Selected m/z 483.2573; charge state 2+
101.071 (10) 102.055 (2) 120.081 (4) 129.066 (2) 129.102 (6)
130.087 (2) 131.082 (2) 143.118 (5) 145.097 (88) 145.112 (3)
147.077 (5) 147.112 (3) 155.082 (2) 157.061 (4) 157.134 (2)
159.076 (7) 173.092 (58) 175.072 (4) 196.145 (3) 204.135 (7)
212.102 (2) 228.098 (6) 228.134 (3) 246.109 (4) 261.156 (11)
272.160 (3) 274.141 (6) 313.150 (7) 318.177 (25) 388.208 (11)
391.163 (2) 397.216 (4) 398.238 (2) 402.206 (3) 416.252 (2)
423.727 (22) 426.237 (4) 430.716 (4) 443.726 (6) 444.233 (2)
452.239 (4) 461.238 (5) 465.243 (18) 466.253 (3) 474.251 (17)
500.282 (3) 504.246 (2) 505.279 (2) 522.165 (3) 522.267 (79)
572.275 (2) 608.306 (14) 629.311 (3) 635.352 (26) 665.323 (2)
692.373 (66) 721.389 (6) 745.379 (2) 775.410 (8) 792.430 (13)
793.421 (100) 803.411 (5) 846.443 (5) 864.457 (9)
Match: TATGLGFGGGK
How sure: 99%
Lower-ranked matches: -
PTMs: none
Molecular formula: C42H68N12O14
Intensity explained: 81%
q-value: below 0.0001
Protein: Zinc-dependent metalloprotease (Celly_0681, F0RBB3)
Position in protein: 100-110
Order not fixed by the main ion series: none
Peak assignments:
120.081 imm F
129.102 y1-H2O
130.087 y1-NH3
131.082 internal TG-CO
145.097 a2
147.112 y1
155.082 b2-H2O
159.076 internal TG
173.092 b2
204.135 y2
228.134 internal GLG
261.156 y3
272.160 internal TGL
274.141 b3
313.150 b4-H2O
318.177 y4
388.208 y9-H2O++
397.216 y9++
423.727 y10-H2O++
426.237 b5-H2O
465.243 y5
474.251 precursor-H2O++
522.267 y6
635.352 y7
692.373 y8
775.410 y9-H2O
793.421 y9
846.443 y10-H2O
864.457 y10

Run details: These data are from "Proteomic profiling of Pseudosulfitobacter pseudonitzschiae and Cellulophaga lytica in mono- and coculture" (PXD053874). Species in the dataset: Cellulophaga lytica and Pseudosulfitobacter pseudonitzschiae. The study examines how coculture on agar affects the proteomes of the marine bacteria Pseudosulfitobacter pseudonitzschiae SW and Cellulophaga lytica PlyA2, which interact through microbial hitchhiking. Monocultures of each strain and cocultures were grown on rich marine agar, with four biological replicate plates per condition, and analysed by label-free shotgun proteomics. Sample details: material: cells from agar colonies; medium: RMAR agar (1.2% agar). For digestion, trypsin was used. Tandem mass spectra were obtained on Orbitrap Exploris 480 by means of HCD fragmentation.